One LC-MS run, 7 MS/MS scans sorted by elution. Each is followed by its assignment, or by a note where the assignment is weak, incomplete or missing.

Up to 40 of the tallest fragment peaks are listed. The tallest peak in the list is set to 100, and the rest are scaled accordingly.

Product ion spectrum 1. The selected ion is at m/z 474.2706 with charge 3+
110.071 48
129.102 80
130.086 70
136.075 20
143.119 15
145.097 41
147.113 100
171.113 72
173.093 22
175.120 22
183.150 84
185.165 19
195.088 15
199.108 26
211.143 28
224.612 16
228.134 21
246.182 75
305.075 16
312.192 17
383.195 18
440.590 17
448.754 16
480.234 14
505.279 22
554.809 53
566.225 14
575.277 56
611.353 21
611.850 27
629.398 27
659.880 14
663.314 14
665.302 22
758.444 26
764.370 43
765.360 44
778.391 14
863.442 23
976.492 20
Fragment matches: 147.11 y1 +K; 246.18 y2 +V; 629.40 y7; 758.44 y8 +E; 505.28 y11++ +GGH; 554.81 y12++ +V; 611.35 y13++ +L; 659.88 y14++ +P; 199.11 b2 +TP; 312.19 b3 +L; 976.49 b11; 129.10 y1-H2O; 130.09 y1-NH3; 171.11 a2; 183.15 PL-CO internal; 195.09 GH internal; 211.14 PL internal; 228.13 AGV internal; 110.07 Imm-H; 611.85 y13++ iso1
Candidate: TPLVGGHEGAGVVVK selected as M+1 99%
Chemical formula: C63H106N18O19
Matched intensity: 64%
Measured neutral mass: 1419.790 Da (M+1 peak)
Order not shown by the fragments: G5-H7, G9-G11

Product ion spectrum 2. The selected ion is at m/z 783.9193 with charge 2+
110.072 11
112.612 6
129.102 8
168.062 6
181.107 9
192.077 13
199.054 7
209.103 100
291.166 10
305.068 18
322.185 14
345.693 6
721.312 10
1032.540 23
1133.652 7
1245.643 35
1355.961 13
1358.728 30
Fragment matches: 291.17 y3 +SGK; 721.31 y7; 1032.54 y10 +VVI; 1245.64 y12 +NV; 1358.73 y13 +I; 209.10 b2 +AH; 322.19 b3 +I; 129.10 y1-H2O; 181.11 a2; 110.07 Imm-H
Candidate: AHINVVVIGHVDSGK with a sodium ion in place of a proton (+21.982 Da) (unlocalised) 40%
Measured neutral mass: 1565.824 Da

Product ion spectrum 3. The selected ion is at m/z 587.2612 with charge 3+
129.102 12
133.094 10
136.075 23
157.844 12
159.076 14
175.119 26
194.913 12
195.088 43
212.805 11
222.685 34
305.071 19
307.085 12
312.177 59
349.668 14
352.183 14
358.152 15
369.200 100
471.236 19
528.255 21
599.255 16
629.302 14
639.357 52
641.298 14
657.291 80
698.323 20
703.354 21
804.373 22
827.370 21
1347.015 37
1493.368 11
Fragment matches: 175.12 y1 +R; 369.20 y2 +H[Carbamidomethyl]; 599.26 y4 +DD; 698.32 y5 +V; 349.67 y5++; 827.37 y6 +E; 195.09 b2 +HG; 358.15 b3 +Y; 471.24 b4 +I; 528.26 b5 +G; 804.37 b7 +EF; 136.08 Imm-Y
Candidate: HGYIGEFEEVDDH[Carbamidomethyl]R 45% / HGYIGEFEEVDD[Carbamidomethyl]HR 15% / HGYIGEFEEVD[Carbamidomethyl]DHR 15%
The doubt is over which residue is modified.
Measured neutral mass: 1758.762 Da

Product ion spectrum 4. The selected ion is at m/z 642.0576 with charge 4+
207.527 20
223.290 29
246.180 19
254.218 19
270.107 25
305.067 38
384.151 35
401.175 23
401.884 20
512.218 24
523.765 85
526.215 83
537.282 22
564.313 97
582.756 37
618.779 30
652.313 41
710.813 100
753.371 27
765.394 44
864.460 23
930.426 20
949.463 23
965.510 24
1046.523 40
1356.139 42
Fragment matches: 246.18 y2 +VK; 564.31 y5 +GFN; 949.46 y9; 1046.52 y10 +P; 523.77 y10++; 526.22 b8++; 582.76 b9++ +L; 710.81 b12++ +AQG; 270.11 PGD internal; 384.15 PGDN internal
Candidate: SVEM[Oxidation]HH[Carbamidomethyl]EQLAQGVPGDNVGFNVK 10% / SVEM[Oxidation]H[Carbamidomethyl]HEQLAQGVPGDNVGFNVK 10% / SVEM[Oxidation]HHE[Carbamidomethyl]QLAQGVPGDNVGFNVK 5% / SVE[Carbamidomethyl]M[Oxidation]HHEQLAQGVPGDNVGFNVK 5%
The doubt is over which residue is modified.
Measured neutral mass: 2564.201 Da

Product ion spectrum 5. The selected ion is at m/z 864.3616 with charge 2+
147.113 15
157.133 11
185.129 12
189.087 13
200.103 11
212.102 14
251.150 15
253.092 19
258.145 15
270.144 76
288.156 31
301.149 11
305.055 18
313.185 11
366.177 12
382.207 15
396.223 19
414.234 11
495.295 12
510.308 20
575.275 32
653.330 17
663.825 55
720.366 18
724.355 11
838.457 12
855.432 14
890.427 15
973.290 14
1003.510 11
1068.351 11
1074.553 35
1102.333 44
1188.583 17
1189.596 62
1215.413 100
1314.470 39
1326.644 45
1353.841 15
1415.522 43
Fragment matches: 973.29 y8; 1102.33 y9 +E; 1215.41 y10 +I; 1314.47 y11 +V; 1415.52 y12 +T; 185.13 b2 +IA; 313.19 b3 +Q; 414.23 b4 +T; 396.22 b4-H2O; 495.30 b5-H2O; 157.13 a2; 301.15 AQT internal
Candidate: IAQTVIEADEEEDDE and a sodium ion in place of a proton (+21.982 Da), position not fixed by the fragments 40%
Measured neutral mass: 1726.709 Da

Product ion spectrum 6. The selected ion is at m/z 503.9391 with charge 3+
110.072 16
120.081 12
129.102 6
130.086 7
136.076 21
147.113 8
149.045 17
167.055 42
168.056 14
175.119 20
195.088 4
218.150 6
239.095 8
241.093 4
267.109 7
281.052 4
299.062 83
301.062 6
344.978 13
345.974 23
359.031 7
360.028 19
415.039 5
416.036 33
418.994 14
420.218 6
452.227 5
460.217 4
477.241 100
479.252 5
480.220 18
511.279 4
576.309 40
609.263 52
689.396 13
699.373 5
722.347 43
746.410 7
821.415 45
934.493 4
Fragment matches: 175.12 y1 +R; 420.22 y4 +GST; 477.24 y5 +G; 576.31 y6 +V; 689.40 y7 +L; 480.22 b4; 609.26 b5 +E; 722.35 b6 +I; 821.42 b7 +V; 934.49 b8 +L; 460.22 y5-NH3; 452.23 a4; 267.11 HE internal; 110.07 Imm-H
Candidate: [Formyl]-SQVHEIVLVGGSTR 70% / S[Formyl]QVHEIVLVGGSTR 15%
The doubt is over which residue is modified.
Measured neutral mass: 1508.795 Da

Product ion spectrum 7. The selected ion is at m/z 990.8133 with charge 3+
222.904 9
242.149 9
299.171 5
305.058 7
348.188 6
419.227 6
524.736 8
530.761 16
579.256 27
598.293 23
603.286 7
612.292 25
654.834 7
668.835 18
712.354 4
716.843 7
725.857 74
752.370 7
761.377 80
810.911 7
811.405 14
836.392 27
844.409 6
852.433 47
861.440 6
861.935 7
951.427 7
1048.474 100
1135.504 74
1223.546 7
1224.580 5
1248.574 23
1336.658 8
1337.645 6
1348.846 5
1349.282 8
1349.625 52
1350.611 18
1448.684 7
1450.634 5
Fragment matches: 348.19 y4; 419.23 y5 +A; 579.26 y6 +C[Carbamidomethyl]; 836.39 y9 +GSL; 951.43 y10 +D; 1048.47 y11 +P; 524.74 y11++; 1135.50 y12 +S; 1248.57 y13 +I; 1349.63 y14 +T; 1448.68 y15 +V; 242.15 b2 +LQ; 530.76 b10++; 612.29 b11++ +Y; 1336.66 b12 +I; 668.84 b12++; 725.86 b13++ +N; 761.38 b14++ +A; 810.91 b15++ +V; 861.44 b16++ +T; 603.29 b11-H2O++; 716.84 b13-H2O++; 752.37 b14-H2O++; 852.43 b16-H2O++; 299.17 INA internal; 811.41 b15++ iso1; 861.94 b16++ iso1
Candidate: LQTDHIGHTGYINAVTISPDGSLC[Carbamidomethyl]ASGGK selected as M+1 85%
Chemical formula: C126H201N37O44S
Matched intensity: 86%
Measured neutral mass: 2969.418 Da (M+1 peak)
Order not shown by the fragments: L1-Q2, T3-G10, G21-L23, S26-K29

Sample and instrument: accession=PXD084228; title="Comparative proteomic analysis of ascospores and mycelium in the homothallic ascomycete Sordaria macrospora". Species of origin: Sordaria macrospora. The study compares the proteomes of wild-type Sordaria macrospora sexual spores (ascospores) and vegetative mycelium to understand spore stress resistance. Three biological replicates per stage were analysed by label-free quantitative LC-MS after gel fractionation of each sample. Conditions of this sample: genotype: wild type; medium: SWG medium. Digestion enzyme: trypsin. Spectra were acquired by HCD fragmentation; the instrument was Q Exactive HF.